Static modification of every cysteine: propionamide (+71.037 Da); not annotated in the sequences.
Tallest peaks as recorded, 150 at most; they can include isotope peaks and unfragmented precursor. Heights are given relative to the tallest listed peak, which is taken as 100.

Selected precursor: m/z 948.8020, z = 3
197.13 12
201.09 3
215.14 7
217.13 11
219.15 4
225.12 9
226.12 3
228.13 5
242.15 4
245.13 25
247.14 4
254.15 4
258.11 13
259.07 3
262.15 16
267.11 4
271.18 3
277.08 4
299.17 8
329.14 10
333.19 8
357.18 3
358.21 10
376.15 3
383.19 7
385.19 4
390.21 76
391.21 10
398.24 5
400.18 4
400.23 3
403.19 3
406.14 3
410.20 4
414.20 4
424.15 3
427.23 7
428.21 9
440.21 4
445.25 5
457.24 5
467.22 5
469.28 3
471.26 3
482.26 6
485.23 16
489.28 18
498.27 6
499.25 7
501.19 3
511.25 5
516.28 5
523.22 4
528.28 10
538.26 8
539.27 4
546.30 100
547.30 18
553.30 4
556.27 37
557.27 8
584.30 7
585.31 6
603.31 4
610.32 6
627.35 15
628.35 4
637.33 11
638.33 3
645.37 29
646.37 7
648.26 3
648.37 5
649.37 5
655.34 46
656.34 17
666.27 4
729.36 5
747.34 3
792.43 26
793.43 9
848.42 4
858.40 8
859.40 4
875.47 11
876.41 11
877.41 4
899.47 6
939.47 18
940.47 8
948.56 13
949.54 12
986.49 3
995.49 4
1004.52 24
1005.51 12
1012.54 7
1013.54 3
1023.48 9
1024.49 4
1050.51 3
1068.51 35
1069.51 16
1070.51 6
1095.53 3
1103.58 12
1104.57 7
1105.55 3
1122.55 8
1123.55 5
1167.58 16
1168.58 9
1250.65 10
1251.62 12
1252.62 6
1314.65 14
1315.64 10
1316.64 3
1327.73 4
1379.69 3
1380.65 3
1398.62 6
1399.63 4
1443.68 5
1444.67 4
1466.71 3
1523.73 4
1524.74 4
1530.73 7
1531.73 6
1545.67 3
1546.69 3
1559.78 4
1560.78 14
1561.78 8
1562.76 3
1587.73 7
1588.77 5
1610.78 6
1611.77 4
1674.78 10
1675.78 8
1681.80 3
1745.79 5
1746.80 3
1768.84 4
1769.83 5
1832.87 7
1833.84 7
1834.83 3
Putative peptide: AVAGEAGVPFISASGSEFVEM[+15.9949]FVGVGASR - near certain
Modified residues: oxidation on M21
Theoretical neutral mass: 2843.3800 Da
Explained intensity: 70%
Backbone bonds with an ion: 24 of 28
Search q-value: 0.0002
Source protein: AAA+ ATPase domain-containing protein (PANT1444_LOCUS8057, A0A7S0EH16)
Protein positions: 275-303
Precursor neutral mass: 2843.384 Da
Peak assignments: 262.15 is y2, 333.19 is y3, 390.21 is y4, 489.28 is y5, 546.30 is y6, 645.37 is y7, 792.43 is y8, 939.47 is y9, 1068.51 is y10, 1167.58 is y11, 1443.68 is y13, 1587.73 is y15, 1674.78 is y16, 1745.79 is y17, 1832.87 is y18, 1095.53 is y21^2, 242.15 is b3, 299.17 is b4, 428.21 is b5, 499.25 is b6, 556.27 is b7, 655.34 is b8, 899.47 is b10, 1012.54 is b11, 1314.65 is b15, 1530.73 is b17, 245.13 is y2-NH3, 627.35 is y7-H2O, 875.47 is y9-CH4SO, 1004.52 is y10-CH4SO, 1050.51 is y10-H2O, 1103.58 is y11-CH4SO, 1250.65 is y12-CH4SO, 1379.69 is y13-CH4SO, 1610.78 is y16-CH4SO, 1768.84 is y18-CH4SO, 410.20 is b5-H2O, 538.26 is b7-H2O, 637.33 is b8-H2O, 271.18 is a4, 471.26 is a6, 528.28 is a7, 197.13 is int VP, 201.09 is int EA, 219.15 is int FV-CO, 228.13 is int VAG, 247.14 is int FV, 254.15 is int GVP, 258.11 is int AGE, 259.07 is int EM[+15.9949]-H2O, 277.08 is int EM[+15.9949], 329.14 is int AGEA, 357.18 is int VAGE, 358.21 is int PFI, 376.15 is int VEM[+15.9949], 406.14 is int EM[+15.9949]F-H2O, 424.15 is int EM[+15.9949]F, 445.25 is int PFIS, 516.28 is int PFISA, 523.22 is int FVEM[+15.9949], 603.31 is int PFISAS, 391.21 is y4 13C, 547.30 is y6 13C, 557.27 is b7 13C, 628.35 is y7-H2O 13C, 638.33 is b8-H2O 13C, 646.37 is y7 13C, 656.34 is b8 13C, 793.43 is y8 13C, 940.47 is y9 13C, 1005.51 is y10-CH4SO 13C, 1069.51 is y10 13C, 1070.51 is y10 13C2, 1168.58 is y11 13C, 1531.73 is b17 13C, 1675.78 is y16 13C, 1746.80 is y17 13C, 1769.83 is y18-CH4SO 13C

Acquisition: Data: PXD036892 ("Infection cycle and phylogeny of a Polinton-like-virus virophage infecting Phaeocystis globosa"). Experimental condition: method: Q Exactive HF. The peptides result from digestion with trypsin. Fragmentation by HCD.